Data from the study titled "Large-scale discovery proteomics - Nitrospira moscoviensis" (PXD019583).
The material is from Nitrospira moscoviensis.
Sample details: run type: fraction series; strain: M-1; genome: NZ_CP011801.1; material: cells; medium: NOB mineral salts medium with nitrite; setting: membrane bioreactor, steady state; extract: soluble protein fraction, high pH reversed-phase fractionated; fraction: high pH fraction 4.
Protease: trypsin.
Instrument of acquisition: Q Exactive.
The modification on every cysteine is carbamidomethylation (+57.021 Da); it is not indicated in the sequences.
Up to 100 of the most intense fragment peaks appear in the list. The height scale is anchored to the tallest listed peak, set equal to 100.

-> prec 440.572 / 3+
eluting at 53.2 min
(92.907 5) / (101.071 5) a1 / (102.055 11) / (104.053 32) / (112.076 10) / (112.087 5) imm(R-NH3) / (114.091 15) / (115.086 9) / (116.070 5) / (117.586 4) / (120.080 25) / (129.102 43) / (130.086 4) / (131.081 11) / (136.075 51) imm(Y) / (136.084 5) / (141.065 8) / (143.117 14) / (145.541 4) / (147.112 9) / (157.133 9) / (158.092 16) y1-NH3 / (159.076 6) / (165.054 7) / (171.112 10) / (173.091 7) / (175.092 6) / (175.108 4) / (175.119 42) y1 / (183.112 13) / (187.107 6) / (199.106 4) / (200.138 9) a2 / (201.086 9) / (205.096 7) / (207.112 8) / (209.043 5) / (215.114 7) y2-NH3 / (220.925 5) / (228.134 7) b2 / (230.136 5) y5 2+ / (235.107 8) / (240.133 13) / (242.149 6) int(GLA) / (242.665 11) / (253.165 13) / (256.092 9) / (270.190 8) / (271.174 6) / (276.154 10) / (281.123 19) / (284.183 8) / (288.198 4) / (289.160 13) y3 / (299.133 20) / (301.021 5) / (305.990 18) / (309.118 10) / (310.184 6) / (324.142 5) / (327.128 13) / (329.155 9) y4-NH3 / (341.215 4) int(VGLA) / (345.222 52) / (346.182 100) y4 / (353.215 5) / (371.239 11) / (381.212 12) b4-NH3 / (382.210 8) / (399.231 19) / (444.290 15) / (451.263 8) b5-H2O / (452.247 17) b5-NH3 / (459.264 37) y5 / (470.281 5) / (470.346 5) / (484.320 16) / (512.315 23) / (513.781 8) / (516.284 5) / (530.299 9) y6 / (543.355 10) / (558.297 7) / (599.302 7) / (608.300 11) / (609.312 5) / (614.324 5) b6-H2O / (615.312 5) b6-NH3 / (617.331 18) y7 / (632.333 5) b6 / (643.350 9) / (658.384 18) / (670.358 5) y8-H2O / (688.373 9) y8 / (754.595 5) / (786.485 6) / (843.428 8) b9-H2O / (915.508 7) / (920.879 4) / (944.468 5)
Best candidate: QVGLAYASAIGGGR
How sure: 0.99
PTMs: none
Molecular formula: C57H94N18O18
Theoretical neutral mass: 1318.6993 Da
Matched intensity: 35%
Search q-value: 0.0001
Taxon: Nitrospira moscoviensis
Order taken from the database: Q1-V2, G3-Y6
Apparently also in the isolation window: IRELMAEEKDVVGLR, charge 4, m/z 440.24; its peaks: b2 270.190 | y3 345.222 | b3 399.231 | y4 444.290 | b4 512.315 | y5 543.355 | y6 658.384